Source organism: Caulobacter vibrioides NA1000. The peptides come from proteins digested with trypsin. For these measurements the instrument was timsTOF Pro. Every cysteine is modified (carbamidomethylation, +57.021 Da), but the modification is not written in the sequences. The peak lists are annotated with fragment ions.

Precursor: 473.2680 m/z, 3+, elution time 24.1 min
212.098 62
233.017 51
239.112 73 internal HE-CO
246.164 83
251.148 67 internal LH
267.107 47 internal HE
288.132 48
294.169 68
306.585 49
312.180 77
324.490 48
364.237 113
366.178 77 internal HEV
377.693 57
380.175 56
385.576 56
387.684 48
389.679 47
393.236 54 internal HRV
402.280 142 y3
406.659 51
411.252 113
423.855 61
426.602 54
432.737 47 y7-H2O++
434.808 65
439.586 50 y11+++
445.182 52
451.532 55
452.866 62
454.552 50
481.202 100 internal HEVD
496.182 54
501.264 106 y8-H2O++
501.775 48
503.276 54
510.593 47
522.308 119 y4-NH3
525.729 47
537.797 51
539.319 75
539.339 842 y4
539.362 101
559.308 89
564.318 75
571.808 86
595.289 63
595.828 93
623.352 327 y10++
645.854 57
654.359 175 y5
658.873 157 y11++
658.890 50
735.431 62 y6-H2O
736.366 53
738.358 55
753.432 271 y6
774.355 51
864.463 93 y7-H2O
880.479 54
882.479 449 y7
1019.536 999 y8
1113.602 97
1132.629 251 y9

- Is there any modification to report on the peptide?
  None to report.

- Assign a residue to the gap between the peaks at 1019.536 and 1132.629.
  Here the gap is 113.093, a match for leucine or isoleucine (L/I) with its residue mass of 113.084.

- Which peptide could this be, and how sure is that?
    TALLHEVDHRVK [99%]